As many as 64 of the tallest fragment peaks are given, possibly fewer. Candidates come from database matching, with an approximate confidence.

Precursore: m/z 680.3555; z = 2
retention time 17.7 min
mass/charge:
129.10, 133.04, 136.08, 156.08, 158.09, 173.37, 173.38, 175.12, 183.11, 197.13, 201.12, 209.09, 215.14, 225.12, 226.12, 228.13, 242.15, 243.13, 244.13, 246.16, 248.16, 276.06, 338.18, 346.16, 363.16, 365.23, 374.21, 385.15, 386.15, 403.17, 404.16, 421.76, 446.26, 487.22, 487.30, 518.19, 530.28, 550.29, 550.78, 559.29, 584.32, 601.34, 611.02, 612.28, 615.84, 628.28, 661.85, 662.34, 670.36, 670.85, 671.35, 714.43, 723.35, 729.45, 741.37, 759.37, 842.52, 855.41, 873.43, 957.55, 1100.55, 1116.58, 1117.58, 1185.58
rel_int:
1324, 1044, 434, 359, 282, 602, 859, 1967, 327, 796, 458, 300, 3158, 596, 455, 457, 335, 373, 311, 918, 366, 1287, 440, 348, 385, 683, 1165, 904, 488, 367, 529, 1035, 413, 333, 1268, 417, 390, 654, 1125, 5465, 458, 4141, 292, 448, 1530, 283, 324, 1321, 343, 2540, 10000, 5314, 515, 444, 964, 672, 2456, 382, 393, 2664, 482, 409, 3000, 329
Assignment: EIC[+57.0215]DKLNLQAR (confidence 99%)
Mods: carbamidomethylation on C3 | Elemental formula: C56H98N18O19S | Calculated monoisotopic mass: 1358.6976 Da | Precursor mass error: -0.9 ppm | Explained intensity: 76%
Annotation: imm C(cam) at 133.04, y1-NH3 at 158.09, y1 at 175.12, a2 at 215.14, b2-H2O at 225.12, internal LN at 228.13, internal LQ at 242.15, b2 at 243.13, internal DK at 244.13, y2 at 246.16, internal C[+57.0215]D at 276.06, y3 at 374.21, b3-H2O at 385.15, b3 at 403.17, internal C[+57.0215]DK at 404.16, y7++ at 421.76, y4 at 487.30, b4 at 518.19, y9-H2O++ at 550.29, y9-NH3++ at 550.78, y9++ at 559.29, y5-NH3 at 584.32, y5 at 601.34, y10++ at 615.84, b5-H2O at 628.28, p-H2O++ at 671.35, y6 at 714.43, b6-H2O at 741.37, b6 at 759.37, y7 at 842.52, y8 at 957.55, y9-NH3 at 1100.55, y9 at 1117.58

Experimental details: The digestion used trypsin. Acquisition details: instrument LTQ Orbitrap Velos, fragmentation HCD.